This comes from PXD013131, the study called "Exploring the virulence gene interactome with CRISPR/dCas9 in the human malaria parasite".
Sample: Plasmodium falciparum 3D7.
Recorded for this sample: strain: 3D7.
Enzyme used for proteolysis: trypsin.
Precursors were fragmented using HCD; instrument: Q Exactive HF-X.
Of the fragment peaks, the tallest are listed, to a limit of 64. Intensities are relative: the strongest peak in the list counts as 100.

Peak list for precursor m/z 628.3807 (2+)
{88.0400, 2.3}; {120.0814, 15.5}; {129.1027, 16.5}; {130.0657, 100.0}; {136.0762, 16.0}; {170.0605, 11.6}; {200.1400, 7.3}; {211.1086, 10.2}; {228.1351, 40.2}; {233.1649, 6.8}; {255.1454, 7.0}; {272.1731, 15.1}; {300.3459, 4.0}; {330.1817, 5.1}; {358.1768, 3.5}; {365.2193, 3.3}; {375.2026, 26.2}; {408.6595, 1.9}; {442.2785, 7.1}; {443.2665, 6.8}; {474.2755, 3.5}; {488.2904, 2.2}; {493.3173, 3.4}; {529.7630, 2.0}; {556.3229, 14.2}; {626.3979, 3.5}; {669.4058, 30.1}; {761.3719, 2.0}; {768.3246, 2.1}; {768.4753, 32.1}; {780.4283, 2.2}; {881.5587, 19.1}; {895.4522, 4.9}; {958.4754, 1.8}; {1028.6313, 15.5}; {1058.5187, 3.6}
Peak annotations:
272.1731: y2
442.2785: y4
556.3229: y5
669.4058: y6
768.4753: y7
881.5587: y8
1028.6313: y9
228.1351: b2
375.2026: b3
488.2904: b4
255.1454: y2-NH3
211.1086: b2-NH3
358.1768: b3-NH3
200.1400: a2
474.2755: internal NFLV
120.0814: immonium F
Candidate: LNFLVLNGIPR
Reliability: confident
Molecular formula: C59H98N16O14 | Theoretical neutral mass: 1254.7448 Da | Bond coverage: 7 of 10 | Observed mass: 1254.747 Da | Residues the ladder does not order: L1-N2, G8-I9, P10-R11